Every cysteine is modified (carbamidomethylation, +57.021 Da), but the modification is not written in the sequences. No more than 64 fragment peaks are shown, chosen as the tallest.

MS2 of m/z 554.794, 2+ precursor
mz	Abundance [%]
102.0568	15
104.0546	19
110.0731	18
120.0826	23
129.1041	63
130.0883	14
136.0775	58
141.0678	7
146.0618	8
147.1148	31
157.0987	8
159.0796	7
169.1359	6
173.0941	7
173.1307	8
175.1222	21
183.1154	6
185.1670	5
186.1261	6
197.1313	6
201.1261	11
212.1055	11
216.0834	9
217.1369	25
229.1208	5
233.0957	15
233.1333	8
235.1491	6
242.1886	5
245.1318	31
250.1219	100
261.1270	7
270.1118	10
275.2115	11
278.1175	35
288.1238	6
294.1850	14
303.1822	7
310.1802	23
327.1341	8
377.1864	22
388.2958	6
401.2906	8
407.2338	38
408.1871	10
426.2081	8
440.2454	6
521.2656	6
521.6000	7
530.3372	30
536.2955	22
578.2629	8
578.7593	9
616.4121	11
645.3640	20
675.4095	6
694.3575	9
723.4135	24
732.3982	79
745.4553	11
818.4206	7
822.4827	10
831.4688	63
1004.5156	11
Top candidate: NYVSN[Deamidated]ELLR (prob. 99%)
Modified residues: deamidation on N5
Chemical formula: C48H77N13O17
Bond coverage: 6 of 8
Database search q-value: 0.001
Source protein: Arginine deiminase (arcA, A0AAW9JM70)
Protein positions: 369-377
Protein's organism: Carnobacterium maltaromaticum
Neutral mass: 1107.573 Da
Order taken from the database: N1-Y2
What each peak is:
* 102.0568 = imm(E)
* 136.0775 = imm(Y)
* 175.1222 = y1
* 250.1219 = a2
* 278.1175 = b2
* 377.1864 = b3
* 401.2906 = y3
* 407.2338 = y7-H2O++
* 530.3372 = y4
* 645.3640 = y5
* 732.3982 = y6
* 831.4688 = y7

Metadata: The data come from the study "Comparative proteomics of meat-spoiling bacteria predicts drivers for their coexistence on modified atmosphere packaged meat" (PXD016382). Sample details: material: bacterial cells; medium: meat simulation medium; time: exponential growth phase. Digestion enzyme: trypsin. Instrument: Q Exactive HF-X, HCD.